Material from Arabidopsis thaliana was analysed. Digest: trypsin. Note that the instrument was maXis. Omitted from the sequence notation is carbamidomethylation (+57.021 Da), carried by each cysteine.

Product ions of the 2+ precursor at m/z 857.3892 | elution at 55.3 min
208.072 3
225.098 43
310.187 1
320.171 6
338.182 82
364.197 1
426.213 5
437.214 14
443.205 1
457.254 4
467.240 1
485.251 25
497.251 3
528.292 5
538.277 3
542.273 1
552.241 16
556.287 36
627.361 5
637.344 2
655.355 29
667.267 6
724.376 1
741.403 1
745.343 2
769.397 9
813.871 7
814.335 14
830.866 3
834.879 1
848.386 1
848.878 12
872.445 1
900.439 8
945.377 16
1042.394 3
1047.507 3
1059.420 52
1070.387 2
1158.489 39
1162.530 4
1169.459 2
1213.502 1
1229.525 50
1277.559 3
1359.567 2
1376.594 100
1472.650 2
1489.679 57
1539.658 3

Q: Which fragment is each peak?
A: y3+ +FDR = 437.21, y4+ +D = 552.24, y5+ +D = 667.27, y6+ +F = 814.34, y7+ +M = 945.38, y8+ +N = 1059.42, y9+ +V = 1158.49, y10+ +A = 1229.53, y11+ +F = 1376.59, y12+ +I = 1489.68, y12++ = 745.34, y13++ +H = 813.87, b2+ +SH = 225.10, b3+ +I = 338.18, b4+ +F = 485.25, b5+ +A = 556.29, b6+ +V = 655.36, b7+ +N = 769.40, b8+ +M = 900.44, b9+ +F = 1047.51, b10+ +D = 1162.53, b11+ +D = 1277.56, b13+ +FD = 1539.66, y8-NH3+ = 1042.39, y11-NH3+ = 1359.57, y12-NH3+ = 1472.65, b3-H2O+ = 320.17, b4-H2O+ = 467.24, b5-H2O+ = 538.28, b6-H2O+ = 637.34, a3+ = 310.19, a4+ = 457.25, a5+ = 528.29, a6+ = 627.36, a7+ = 741.40, a8+ = 872.45, precursor-H2O++ = 848.39, precursor-NH3++ = 848.88

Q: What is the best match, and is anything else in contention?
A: SHIFAVNMFDDFDR (secure, 99%)

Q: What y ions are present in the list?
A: y3, y4, y5, y6, y7, y8, y9, y10, y11, y12 and y13.

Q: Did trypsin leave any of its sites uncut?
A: No.

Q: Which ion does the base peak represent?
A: Peak m/z 1376.594 -> y11+: the last 11 residues (FAVNMFDDFDR), charge 1+.